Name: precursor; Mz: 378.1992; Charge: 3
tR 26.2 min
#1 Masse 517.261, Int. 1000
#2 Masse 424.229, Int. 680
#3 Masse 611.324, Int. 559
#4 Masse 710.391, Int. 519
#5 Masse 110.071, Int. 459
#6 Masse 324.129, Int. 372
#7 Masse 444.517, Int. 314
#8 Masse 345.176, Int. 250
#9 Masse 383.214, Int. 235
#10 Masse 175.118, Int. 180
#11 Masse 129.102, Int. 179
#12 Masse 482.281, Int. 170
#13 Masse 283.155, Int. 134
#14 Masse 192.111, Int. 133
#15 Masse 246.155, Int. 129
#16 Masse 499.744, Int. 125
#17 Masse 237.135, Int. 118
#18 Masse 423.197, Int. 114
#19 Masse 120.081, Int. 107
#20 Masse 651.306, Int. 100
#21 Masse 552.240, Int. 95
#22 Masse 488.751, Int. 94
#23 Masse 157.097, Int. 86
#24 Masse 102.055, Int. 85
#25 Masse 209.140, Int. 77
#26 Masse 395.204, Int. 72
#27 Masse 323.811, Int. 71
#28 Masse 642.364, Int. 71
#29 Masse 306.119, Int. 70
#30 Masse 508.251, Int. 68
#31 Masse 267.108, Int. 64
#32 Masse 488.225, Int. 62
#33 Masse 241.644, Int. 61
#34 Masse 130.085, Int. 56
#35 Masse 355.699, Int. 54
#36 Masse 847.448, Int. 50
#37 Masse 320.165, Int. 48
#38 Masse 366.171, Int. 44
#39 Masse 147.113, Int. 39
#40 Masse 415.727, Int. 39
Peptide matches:
  VGEHVEVHAR (99%)
Mods: none; Formula: C48H77N17O15; Matched intensity: 85%; Bonds covered: 9 of 9; Source protein: Heat shock protein beta-6 (HSPB6, O14558); Location: 93-102; Observed mass: 1131.576 Da; Order taken from the database: none
Peak assignments:
* 175.118 = y1
* 246.155 = y2
* 383.214 = y3
* 192.111 = y3^2
* 482.281 = y4
* 241.644 = y4^2
* 611.324 = y5
* 710.391 = y6
* 355.699 = y6^2
* 847.448 = y7
* 424.229 = y7^2
* 283.155 = y7^3
* 488.751 = y8^2
* 517.261 = y9^2
* 345.176 = y9^3
* 157.097 = b2
* 423.197 = b4
* 651.306 = b6
* 508.251 = y9-18^2
* 129.102 = a2
* 395.204 = a4
* 209.140 = internal HV-28
* 237.135 = internal HV
* 267.108 = internal EH
* 306.119 = internal GEH-18
* 324.129 = internal GEH
* 102.055 = Imm-E
* 110.071 = Imm-H

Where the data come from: The biological material was derived from Homo sapiens. Acquired with HCD fragmentation.